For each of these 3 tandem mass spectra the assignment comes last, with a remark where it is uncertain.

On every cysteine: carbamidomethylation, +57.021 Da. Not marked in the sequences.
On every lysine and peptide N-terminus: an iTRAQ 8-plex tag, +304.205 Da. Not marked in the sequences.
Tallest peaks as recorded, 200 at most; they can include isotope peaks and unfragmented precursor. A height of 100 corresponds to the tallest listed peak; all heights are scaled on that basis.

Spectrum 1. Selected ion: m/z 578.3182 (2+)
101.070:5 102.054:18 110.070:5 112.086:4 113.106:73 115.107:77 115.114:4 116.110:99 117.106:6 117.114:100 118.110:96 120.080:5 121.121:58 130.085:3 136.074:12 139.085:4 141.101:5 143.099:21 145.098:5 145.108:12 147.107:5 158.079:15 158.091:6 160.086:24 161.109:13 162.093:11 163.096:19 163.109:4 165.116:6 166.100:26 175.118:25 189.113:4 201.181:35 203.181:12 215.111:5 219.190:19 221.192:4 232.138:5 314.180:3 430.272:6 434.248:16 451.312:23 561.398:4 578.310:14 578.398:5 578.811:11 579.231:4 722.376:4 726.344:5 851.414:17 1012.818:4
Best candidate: EYEVVGR, 0.60; something else, 0.40
Ion assignments: E immonium = 102.054; R-NH3 immonium = 112.086; reporter ion = 113.106; reporter ion = 115.107; reporter ion = 115.114; reporter ion = 116.110; reporter ion = 117.106; reporter ion = 117.114; reporter ion = 118.110; reporter ion = 121.121; Y immonium = 136.074; y1-NH3 = 158.091; y1 = 175.118; y2-NH3 = 215.111; y2 = 232.138; y3-NH3 = 314.180; y4 = 430.272; b1 = 434.248; p++ = 578.310; p++ isotope = 578.811; y6 = 722.376; b3 = 726.344

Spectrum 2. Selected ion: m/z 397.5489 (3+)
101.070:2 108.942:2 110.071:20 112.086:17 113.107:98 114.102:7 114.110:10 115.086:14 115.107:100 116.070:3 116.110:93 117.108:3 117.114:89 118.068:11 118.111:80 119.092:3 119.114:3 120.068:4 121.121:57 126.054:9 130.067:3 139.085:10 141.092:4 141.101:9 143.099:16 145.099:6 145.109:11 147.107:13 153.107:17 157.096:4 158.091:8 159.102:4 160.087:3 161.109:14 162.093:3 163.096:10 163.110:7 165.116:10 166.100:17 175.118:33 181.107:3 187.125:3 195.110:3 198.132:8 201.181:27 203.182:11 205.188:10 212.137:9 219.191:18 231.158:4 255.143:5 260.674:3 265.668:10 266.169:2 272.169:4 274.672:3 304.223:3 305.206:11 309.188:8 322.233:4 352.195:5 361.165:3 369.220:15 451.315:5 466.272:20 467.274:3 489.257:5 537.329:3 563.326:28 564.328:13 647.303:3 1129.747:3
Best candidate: RS(+79.97)PPPPR, 0.99
Ion assignments: R-NH3 immonium = 112.086; reporter ion = 113.107; reporter ion = 114.102; reporter ion = 114.110; reporter ion = 115.107; reporter ion = 116.110; reporter ion = 117.108; reporter ion = 117.114; reporter ion = 118.111; reporter ion = 119.114; reporter ion = 121.121; y1-NH3 = 158.091; y1 = 175.118; b1++ = 231.158; y2-NH3 = 255.143; b2-H3PO4++ = 265.668; b2-H3PO4++ isotope = 266.169; y2 = 272.169; y3-NH3 = 352.195; y3 = 369.220; y4 = 466.272; y4 isotope = 467.274; y5 = 563.326; y5 isotope = 564.328

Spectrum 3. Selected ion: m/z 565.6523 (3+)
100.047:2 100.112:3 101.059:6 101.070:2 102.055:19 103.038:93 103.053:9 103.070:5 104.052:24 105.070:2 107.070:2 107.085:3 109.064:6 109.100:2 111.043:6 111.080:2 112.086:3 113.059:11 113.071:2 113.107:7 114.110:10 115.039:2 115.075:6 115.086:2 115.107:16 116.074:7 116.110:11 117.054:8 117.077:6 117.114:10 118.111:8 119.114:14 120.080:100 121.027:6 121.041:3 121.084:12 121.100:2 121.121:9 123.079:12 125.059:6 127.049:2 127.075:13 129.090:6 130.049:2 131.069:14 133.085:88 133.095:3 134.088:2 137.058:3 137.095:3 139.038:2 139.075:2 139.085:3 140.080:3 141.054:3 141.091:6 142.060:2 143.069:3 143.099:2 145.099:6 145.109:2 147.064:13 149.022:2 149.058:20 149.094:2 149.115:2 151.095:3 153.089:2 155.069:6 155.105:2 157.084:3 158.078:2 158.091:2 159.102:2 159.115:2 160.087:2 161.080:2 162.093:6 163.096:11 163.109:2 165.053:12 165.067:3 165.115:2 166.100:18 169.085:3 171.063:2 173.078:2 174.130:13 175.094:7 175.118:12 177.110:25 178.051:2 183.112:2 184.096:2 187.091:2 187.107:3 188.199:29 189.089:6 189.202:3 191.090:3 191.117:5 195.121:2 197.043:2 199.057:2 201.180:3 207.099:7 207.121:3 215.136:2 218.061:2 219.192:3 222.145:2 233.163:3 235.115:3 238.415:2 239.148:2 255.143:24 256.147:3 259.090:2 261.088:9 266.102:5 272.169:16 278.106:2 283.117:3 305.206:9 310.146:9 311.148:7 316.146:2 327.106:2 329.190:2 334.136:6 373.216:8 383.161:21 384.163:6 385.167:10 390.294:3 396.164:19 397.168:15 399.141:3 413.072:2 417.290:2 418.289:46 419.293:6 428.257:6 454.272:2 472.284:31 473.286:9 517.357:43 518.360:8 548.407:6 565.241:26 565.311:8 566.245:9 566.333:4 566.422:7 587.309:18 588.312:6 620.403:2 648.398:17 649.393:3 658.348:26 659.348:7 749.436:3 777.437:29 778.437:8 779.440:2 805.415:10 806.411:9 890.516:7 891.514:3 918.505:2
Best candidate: no reliable match

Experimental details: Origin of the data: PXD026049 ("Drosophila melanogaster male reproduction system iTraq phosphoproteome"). The sample derives from Drosophila melanogaster. Digestion: trypsin. How were the spectra acquired? On Q Exactive HF, using HCD.